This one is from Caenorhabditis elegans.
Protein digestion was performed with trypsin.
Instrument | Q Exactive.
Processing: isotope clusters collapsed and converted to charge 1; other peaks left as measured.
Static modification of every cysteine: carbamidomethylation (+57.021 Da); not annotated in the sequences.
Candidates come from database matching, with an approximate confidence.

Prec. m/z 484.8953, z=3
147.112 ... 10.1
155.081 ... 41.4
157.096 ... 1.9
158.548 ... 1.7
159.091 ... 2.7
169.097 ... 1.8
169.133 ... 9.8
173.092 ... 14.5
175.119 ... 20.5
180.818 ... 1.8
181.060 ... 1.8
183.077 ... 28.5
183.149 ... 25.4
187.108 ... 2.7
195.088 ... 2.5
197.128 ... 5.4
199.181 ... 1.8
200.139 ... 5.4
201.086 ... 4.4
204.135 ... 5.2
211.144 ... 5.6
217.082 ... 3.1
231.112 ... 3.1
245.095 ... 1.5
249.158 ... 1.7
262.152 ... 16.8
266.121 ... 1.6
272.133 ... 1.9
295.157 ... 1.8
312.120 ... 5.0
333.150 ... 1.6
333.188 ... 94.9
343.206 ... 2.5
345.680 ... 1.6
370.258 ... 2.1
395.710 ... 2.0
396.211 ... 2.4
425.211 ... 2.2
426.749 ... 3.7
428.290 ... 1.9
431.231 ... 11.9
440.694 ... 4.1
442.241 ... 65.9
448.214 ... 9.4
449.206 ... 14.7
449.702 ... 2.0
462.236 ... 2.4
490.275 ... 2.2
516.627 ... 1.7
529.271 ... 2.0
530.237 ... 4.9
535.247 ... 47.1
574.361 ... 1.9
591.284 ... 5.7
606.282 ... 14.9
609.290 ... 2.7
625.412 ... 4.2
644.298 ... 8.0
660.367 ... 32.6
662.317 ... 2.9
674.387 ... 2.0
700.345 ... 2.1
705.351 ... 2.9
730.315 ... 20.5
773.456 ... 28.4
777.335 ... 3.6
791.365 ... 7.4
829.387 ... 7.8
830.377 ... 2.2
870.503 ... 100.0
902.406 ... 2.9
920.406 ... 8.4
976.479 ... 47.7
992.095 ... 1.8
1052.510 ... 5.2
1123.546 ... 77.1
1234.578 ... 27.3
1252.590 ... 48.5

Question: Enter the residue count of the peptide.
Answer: Its length is 13 residues.

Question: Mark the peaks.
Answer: 333.188 y3 +SRA, 448.214 y4 +D, 535.247 y5 +S, 606.282 y6 +A, 705.351 y7 +V, 431.231 y8²⁺ +R, 976.479 y9 +D, 1123.546 y10 +F, 1252.590 y11 +E, 662.317 y12²⁺ +A, 201.086 b2 +EA, 1234.578 y11-H2O, 183.077 b2-H2O, 312.120 b3-H2O, 730.315 b6-H2O, 829.387 b7-H2O, 173.092 a2, 272.133 int. DR, 442.241 int. DRVA

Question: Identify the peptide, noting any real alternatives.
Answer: EAEFDRVASDSRA (99%)

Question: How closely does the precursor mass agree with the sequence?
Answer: theoretical_mz=484.8953; error=0.0 ppm.

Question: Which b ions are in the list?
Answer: b2.

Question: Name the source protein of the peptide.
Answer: Coatomer subunit epsilon (cope-1, O62246), residues 280 to 292.